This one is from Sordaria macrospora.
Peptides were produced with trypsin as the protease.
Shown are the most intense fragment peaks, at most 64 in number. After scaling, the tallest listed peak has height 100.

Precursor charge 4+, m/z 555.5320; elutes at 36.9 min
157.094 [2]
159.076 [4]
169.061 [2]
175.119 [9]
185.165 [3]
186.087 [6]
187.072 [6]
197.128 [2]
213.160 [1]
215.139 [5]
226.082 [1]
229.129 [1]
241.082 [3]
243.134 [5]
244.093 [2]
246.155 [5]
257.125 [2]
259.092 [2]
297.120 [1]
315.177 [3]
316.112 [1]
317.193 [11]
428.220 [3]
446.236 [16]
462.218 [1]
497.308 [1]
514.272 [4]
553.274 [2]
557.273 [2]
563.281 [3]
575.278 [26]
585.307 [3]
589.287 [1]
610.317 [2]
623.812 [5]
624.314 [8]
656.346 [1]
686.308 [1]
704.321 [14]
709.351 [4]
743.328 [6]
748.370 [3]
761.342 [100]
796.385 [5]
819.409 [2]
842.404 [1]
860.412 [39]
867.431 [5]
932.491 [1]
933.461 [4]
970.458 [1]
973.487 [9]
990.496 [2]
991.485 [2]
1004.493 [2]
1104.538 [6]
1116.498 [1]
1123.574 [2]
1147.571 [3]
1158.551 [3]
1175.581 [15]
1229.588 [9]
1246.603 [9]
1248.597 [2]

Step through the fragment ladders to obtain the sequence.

Precursor m/z 555.5320 at 4+ works out to 2218.099 Da neutral mass.

From the C-terminus, the y series, with water plus one proton (19.018) as its origin:
y1 175.119: +156.101 = R
y2 246.155: +71.036 = A
y3 317.193: +71.038 = A
y4 446.236: +129.043 = E
y5 575.278: +129.042 = E
y6 704.321: +129.043 = E
y7 761.342: +57.021 = G
y8 860.412: +99.070 = V
y9 973.487: +113.075 = L/I
The whole peptide (MH+) lies 1245.62 above the last y ion, matching residues left unassigned

b ladder, starting at 1.007 for a proton, read from the N-terminus:
b 514.272: +513.265 = residues left unassigned
b 585.307: +71.035 = A
b 748.370: +163.063 = Y
b 990.496: +242.126 = maybe E + L/I, or K + N; order not shown
b 1104.538: +114.042 = N
b 1175.581: +71.043 = A
b 1246.603: +71.022 = A

Together the steps give [513.265 Da]AY[242.126 Da]NAALVGEEEAAR, with each open stretch written as its mass. Leu and Ile weigh the same, so both are written L.

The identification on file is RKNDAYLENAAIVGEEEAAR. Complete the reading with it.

- RKND: calculated 513.266, observed 513.265
- LE: calculated 242.127, observed 242.126
The peptide's calculated mass is 2218.098 Da.

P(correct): 99%
Peak labels: 175.119 -> y1; 246.155 -> y2; 317.193 -> y3; 446.236 -> y4; 575.278 -> y5; 704.321 -> y6; 761.342 -> y7; 860.412 -> y8; 973.487 -> y9; 514.272 -> b4; 585.307 -> b5; 748.370 -> b6; 990.496 -> b8; 1104.538 -> b9; 1175.581 -> b10; 1246.603 -> b11; 623.812 -> b11 2+; 229.129 -> y2-NH3; 428.220 -> y4-H2O; 557.273 -> y5-H2O; 686.308 -> y6-H2O; 743.328 -> y7-H2O; 842.404 -> y8-H2O; 1158.551 -> b10-NH3; 159.076 -> int. DA-CO; 185.165 -> int. IV-CO; 186.087 -> int. NA; 187.072 -> int. DA; 213.160 -> int. IV; 215.139 -> int. LE-CO; 226.082 -> int. EN-H2O; 241.082 -> int. EE-H2O; 243.134 -> int. LE; 244.093 -> int. EN; 257.125 -> int. NAA; 259.092 -> int. EE; 316.112 -> int. GEE